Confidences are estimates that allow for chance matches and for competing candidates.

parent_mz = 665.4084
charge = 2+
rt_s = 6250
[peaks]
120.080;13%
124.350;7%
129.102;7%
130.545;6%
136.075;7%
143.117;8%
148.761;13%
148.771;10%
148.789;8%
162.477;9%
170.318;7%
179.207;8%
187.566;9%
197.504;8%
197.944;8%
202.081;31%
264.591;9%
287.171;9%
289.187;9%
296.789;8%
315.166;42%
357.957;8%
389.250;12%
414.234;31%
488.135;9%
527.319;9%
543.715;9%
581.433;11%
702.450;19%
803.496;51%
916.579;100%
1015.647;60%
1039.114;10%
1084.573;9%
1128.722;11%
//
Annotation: 916.579 y8 | 1015.647 y9 | 803.496 y7 | 315.166 b3 | 202.081 b2 | 414.234 b4 | 702.450 y6 | 389.250 y3 | 1128.722 y10 | 527.319 b5 | 287.171 a3
Call: (+57.02)-SGLVLTSILTLR
Confidence: likely
Neutral mass: 1328.802 Da

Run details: Sample from Homo sapiens. Digestion of the proteins employed trypsin. MS2 spectra: HCD, acquired on Orbitrap Fusion Lumos.